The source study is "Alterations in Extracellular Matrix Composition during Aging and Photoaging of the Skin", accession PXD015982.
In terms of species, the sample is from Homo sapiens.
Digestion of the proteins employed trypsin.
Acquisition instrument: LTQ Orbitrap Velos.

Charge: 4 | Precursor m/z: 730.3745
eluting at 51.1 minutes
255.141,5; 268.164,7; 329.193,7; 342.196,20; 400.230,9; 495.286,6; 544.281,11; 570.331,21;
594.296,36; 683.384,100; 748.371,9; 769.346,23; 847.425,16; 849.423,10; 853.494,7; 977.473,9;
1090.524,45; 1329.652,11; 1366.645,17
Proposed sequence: GPTGPIGPP(+15.99)GPAGQPGDKGEGGAPGLP(+15.99)GIAGPR
Confidence: 0.20
Not ruled out: GPTGPIGPPGPAGQP(+15.99)GDKGEGGAPGLP(+15.99)GIAGPR (prob. 0.05); GPTGPIGPPGPAGQPGDKGEGGAP(+15.99)GLP(+15.99)GIAGPR (prob. 0.05); something else (prob. 0.70)
Neutral mass: 2917.469 Da
Assignments under the best match: y7 = 683.384, y6 = 570.331, y7++ = 342.196, b10 = 847.425, y4 = 400.230, int GPI = 268.164, y3 = 329.193, y9 = 853.494, y2-NH3 = 255.141